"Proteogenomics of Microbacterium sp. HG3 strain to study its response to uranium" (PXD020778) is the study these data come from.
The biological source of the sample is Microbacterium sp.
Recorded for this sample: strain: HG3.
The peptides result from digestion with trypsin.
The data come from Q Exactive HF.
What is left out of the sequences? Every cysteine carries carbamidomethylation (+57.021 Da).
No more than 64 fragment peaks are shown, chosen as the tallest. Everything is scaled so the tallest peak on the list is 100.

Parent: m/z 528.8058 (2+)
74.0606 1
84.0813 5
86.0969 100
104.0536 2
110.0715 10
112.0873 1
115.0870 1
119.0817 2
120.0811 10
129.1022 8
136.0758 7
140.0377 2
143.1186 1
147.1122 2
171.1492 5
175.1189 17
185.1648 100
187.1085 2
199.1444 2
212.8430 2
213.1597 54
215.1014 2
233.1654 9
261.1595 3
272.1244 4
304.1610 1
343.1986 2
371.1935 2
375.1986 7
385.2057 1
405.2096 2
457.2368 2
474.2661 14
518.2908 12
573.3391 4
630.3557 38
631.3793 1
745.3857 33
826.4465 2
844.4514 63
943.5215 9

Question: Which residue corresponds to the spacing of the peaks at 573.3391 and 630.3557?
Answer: Gap: 57.0166 | Match: glycine (G) | Residue mass: 57.0215

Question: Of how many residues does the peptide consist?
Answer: The peptide has 10 residues.

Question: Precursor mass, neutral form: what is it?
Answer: 1055.597 Da, i.e. (m/z − 1.00728) × 2.

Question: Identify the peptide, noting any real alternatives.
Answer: IVVDGVVAER (0.99)

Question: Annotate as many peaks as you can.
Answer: immonium L/I = 86.10, immonium R-NH3 = 112.09, internal-VV-CO = 171.15, y1 = 175.12, a2 = 185.16, internal-VD-CO = 187.11, internal-VV = 199.14, b2 = 213.16, internal-VD = 215.10, internal-VDG = 272.12, y2 = 304.16, internal-VVDG = 371.19, y3 = 375.20, y4-NH3 = 457.24, y4 = 474.27, y5 = 573.34, y6 = 630.36, y7 = 745.39, y8-H2O = 826.45, y8 = 844.45, y9 = 943.52